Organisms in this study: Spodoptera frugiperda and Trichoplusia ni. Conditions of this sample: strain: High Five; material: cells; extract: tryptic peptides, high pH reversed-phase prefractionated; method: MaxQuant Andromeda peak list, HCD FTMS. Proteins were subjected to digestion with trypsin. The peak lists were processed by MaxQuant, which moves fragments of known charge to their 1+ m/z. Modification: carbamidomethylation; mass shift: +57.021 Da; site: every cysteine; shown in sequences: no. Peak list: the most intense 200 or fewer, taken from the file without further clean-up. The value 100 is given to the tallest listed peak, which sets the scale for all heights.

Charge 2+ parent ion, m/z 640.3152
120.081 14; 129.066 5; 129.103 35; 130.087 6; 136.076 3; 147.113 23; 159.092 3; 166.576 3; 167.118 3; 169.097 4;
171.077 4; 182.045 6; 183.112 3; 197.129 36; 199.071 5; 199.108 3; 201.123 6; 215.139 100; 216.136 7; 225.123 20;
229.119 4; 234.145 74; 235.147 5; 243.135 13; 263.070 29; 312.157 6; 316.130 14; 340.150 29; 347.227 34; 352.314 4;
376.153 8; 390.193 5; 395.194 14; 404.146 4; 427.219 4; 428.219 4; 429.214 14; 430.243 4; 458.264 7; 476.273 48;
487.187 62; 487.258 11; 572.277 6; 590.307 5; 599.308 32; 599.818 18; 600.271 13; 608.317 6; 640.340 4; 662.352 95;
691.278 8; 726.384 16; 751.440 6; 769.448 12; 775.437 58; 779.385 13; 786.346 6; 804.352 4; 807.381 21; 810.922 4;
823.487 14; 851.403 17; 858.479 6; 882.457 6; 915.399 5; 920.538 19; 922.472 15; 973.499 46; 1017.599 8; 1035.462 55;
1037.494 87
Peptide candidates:
1. EIDM[+15.9949]LWEISK, probability 99%
Mods: oxidation on M4
Share of listed intensity explained: 68%
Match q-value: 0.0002
Assigned peaks: [(147.113, "y_1"), (234.145, "y_2"), (347.227, "y_3"), (476.273, "y_4"), (662.352, "y_5"), (775.437, "y_6"), (922.472, "y_7"), (1037.494, "y_8"), (243.135, "b_2"), (129.103, "y_1-H2O"), (130.087, "y_1-NH3"), (216.136, "y_2-H2O"), (458.264, "y_4-H2O"), (858.479, "y_7-CH4SO"), (973.499, "y_8-CH4SO"), (225.123, "b_2-H2O"), (340.150, "b_3-H2O"), (487.187, "b_4-H2O"), (600.271, "b_5-H2O"), (786.346, "b_6-H2O"), (915.399, "b_7-H2O"), (215.139, "a_2"), (608.317, "precursor-CH4SO^2+"), (183.112, "int(IS-H2O)"), (201.123, "int(IS)"), (229.119, "int(ID)"), (263.070, "int(DM[+15.9949])"), (316.130, "int(WE)"), (376.153, "int(IDM[+15.9949])"), (429.214, "int(LWE)"), (159.092, "W immonium"), (235.147, "y_2 isotope")]